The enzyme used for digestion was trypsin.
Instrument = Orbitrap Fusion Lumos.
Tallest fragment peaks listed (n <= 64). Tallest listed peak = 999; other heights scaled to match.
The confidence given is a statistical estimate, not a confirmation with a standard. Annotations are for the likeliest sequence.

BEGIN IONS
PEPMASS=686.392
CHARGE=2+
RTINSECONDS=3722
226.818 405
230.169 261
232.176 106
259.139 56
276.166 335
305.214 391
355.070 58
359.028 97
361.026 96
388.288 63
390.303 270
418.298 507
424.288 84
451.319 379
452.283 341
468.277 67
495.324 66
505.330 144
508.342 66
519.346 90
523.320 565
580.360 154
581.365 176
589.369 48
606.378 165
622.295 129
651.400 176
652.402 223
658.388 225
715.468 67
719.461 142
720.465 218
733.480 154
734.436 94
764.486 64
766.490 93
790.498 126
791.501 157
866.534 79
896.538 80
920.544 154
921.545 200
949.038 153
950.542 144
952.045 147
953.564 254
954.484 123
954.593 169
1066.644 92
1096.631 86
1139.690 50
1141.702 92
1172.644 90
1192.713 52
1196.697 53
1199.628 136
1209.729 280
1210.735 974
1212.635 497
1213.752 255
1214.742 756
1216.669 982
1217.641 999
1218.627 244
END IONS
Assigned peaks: 276.166: y2 +TR, 954.484: y8, 418.298: b1 +[TMTpro]-L, 519.346: b2 +T, 733.480: b4 +LT, 896.538: b5 +Y, 1096.631: b7 +AE, 259.139: y2-17, 715.468: b4-18, 390.303: a1, 305.214: intact tag
Rank 1: [TMTpro]-LTLTYAETR, 90%
Molecular formula: C55[13C]7H103N13[15N]2O19; Matched intensity: 15%; Bond coverage: 5 of 8
Likely also present: [TMTpro]-LSTLAEK[TMTpro], charge 2, m/z 685.43; its peaks: 451.319: y1, 505.330: b2, 580.360: y2, 606.378: b3, 651.400: y3, 719.461: b4, 764.486: y4, 790.498: b5